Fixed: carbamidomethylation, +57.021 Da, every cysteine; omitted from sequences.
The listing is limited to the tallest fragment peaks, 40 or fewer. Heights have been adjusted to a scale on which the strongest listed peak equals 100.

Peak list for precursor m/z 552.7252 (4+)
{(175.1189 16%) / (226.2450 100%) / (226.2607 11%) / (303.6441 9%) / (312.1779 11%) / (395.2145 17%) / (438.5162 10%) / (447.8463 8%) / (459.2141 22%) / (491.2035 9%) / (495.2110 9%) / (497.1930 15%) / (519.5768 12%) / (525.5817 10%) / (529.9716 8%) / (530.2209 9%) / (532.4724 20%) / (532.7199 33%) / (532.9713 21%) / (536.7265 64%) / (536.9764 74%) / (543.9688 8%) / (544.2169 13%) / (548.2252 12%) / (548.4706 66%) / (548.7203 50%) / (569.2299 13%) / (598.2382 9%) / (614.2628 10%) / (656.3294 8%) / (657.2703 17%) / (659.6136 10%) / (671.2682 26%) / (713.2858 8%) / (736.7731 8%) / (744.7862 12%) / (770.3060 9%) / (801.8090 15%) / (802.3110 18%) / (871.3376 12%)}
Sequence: CAHHNNHHEGFM[+15.9949]NFM[+15.9949]HR
Confidence: 99%
Chemical formula: C91H126N34O26S3
Monoisotopic mass: 2206.8745 Da
Bonds covered: 10 of 16
Observed mass: 2206.872 Da
Order not shown by the fragments: C1-A2, H3-N5, N6-H7, H8-E9, G10-F11
Labelled peaks:
175.12 y1
312.18 y2
459.21 y3
303.64 y4^2+
530.22 y12^3+
659.61 y15^3+
871.34 b7
569.23 b9^2+
671.27 b11^2+
447.85 b11^3+
744.79 b12^2+
801.81 b13^2+
395.21 y3-CH4SO
656.33 y5-CH4SO
536.73 parent-CH4SO^4+
548.23 parent-H2O^4+
548.47 parent-NH3^4+
536.98 parent-CH4SO^4+ isotope
548.72 parent-NH3^4+ isotope
802.31 b13^2+ isotope

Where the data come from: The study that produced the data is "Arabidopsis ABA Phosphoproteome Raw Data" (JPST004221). Organism of origin: Arabidopsis thaliana. Proteins were subjected to digestion with trypsin. Note that the data were acquired on Q Exactive with HCD fragmentation.